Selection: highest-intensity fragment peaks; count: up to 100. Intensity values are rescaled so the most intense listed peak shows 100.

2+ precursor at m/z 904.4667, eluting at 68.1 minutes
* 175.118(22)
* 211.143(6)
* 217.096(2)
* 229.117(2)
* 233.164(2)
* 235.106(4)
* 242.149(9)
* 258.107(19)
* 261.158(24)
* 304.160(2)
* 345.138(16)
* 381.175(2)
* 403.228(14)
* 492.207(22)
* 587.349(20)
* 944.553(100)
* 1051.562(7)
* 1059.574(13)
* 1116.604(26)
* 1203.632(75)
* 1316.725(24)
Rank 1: FSEQISGDPFIALVER, 0.99
Calculated monoisotopic mass: 1806.9152 Da; Precursor mass error: +2.0 ppm; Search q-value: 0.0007; Residues whose order the peaks leave open: F1-S2, E3-Q4, P9-I11, A12-L13
Identified fragments: y1 at 175.118, b2-H2O at 217.096, int VE at 229.117, int FI-CO at 233.164, b2 at 235.106, int QI at 242.149, int EQ at 258.107, int FI at 261.158, y2 at 304.160, int SEQ at 345.138, y3 at 403.228, b4 at 492.207, y5 at 587.349, y8 at 944.553, y9 at 1059.574, y10 at 1116.604, y11 at 1203.632, y12 at 1316.725

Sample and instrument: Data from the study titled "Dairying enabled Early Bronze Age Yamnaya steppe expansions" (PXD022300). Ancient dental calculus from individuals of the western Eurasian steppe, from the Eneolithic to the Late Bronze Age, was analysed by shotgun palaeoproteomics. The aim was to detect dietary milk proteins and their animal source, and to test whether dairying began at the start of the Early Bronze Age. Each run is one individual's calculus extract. The sample: organism: Homo sapiens; material: dental calculus (ancient). Proteins were digested with trypsin. The data come from Q Exactive HF.